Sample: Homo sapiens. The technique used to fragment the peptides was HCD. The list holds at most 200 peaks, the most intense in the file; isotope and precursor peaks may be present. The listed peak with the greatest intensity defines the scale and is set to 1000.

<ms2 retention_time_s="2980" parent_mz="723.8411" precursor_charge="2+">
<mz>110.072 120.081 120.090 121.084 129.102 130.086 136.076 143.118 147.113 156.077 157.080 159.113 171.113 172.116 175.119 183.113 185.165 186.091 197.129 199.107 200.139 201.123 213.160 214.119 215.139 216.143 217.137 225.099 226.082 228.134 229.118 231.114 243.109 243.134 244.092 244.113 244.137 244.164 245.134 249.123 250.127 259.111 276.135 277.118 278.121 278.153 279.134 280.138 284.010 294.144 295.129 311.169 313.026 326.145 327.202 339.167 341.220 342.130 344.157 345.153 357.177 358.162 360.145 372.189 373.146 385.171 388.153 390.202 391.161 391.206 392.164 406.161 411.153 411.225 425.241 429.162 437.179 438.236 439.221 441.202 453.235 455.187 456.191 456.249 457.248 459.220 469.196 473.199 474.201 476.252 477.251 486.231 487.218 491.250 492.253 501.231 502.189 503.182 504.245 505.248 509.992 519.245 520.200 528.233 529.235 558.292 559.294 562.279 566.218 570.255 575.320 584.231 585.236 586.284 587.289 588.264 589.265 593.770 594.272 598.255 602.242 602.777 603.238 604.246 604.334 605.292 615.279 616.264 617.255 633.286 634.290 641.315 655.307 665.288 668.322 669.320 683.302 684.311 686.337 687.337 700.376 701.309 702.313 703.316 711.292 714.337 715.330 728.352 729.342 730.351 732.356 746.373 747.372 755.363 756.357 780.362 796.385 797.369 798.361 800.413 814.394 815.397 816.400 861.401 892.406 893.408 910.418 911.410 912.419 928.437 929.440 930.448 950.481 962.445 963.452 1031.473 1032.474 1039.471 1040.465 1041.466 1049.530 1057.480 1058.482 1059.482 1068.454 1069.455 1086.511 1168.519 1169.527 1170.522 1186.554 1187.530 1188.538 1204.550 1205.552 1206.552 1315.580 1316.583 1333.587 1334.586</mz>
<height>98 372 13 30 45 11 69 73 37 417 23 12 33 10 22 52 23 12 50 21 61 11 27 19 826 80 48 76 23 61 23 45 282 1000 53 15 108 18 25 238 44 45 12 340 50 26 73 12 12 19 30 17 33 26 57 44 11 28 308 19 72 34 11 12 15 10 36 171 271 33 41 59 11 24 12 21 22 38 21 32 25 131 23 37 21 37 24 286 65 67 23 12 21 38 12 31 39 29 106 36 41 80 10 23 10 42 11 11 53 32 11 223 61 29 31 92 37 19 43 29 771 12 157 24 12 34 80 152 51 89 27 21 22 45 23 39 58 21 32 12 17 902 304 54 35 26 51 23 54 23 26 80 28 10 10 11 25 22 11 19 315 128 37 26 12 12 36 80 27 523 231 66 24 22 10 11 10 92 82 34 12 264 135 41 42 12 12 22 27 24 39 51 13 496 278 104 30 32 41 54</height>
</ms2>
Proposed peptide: LEFENLVEETSH
Reliability: high, 99%
Formula: C63H95N15O24
Theoretical neutral mass: 1445.6674 Da
Matched intensity: 75%
Neutral mass: 1445.668 Da
Order not fixed by the main ion series: none
Marked peaks: 156.077 (y1); 243.109 (y2); 344.157 (y3); 473.199 (y4); 602.242 (y5); 701.309 (y6); 814.394 (y7); 928.437 (y8); 1057.480 (y9); 602.777 (y10++); 1333.587 (y11); 243.134 (b2); 390.202 (b3); 519.245 (b4); 633.286 (b5); 746.373 (b6); 225.099 (y2-H2O); 326.145 (y3-H2O); 455.187 (y4-H2O); 584.231 (y5-H2O); 683.302 (y6-H2O); 796.385 (y7-H2O); 911.410 (y8-NH3); 1039.471 (y9-H2O); 593.770 (y10-H2O++); 1315.580 (y11-H2O); 372.189 (b3-H2O); 501.231 (b4-H2O); 615.279 (b5-H2O); 616.264 (b5-NH3); 729.342 (b6-NH3); 1186.554 (b10-H2O); 215.139 (a2); 491.250 (a4); 605.292 (a5); 715.330 (parent-NH3++); 185.165 (int. LV-CO); 200.139 (int. NL-CO); 201.123 (int. VE-CO); 213.160 (int. LV); 226.082 (int. EN-H2O); 228.134 (int. NL); 229.118 (int. VE); 244.092 (int. EN); 249.123 (int. EF-CO); 277.118 (int. EF); 327.202 (int. NLV); 339.167 (int. ENL-H2O); 357.177 (int. ENL); 358.162 (int. VEE); 388.153 (int. EFE-H2O); 391.161 (int. FEN); 406.161 (int. EFE); 456.249 (int. ENLV); 504.245 (int. FENL); 520.200 (int. EFEN); 110.072 (imm. H); 120.081 (imm. F); 121.084 (imm. F isotope); 157.080 (y1 isotope); 216.143 (a2 isotope); 244.113 (y2 isotope); 244.137 (b2 isotope); 250.127 (int. EF-CO isotope); 278.121 (int. EF isotope); 391.206 (b3 isotope); 392.164 (int. FEN isotope); 456.191 (y4-H2O isotope); 457.248 (int. ENLV isotope); 474.201 (y4 isotope); 492.253 (a4 isotope); 505.248 (int. FENL isotope); 585.236 (y5-H2O isotope); 634.290 (b5 isotope); 684.311 (y6-H2O isotope); 702.313 (y6 isotope); 703.316 (y6 2nd isotope); 730.351 (b6-NH3 isotope); 747.372 (b6 isotope); 815.397 (y7 isotope); 816.400 (y7 2nd isotope); 912.419 (y8-NH3 isotope); 929.440 (y8 isotope); 930.448 (y8 2nd isotope); 1040.465 (y9-H2O isotope); 1041.466 (y9-H2O 2nd isotope); 1058.482 (y9 isotope); 1059.482 (y9 2nd isotope); 1316.583 (y11-H2O isotope); 1334.586 (y11 isotope)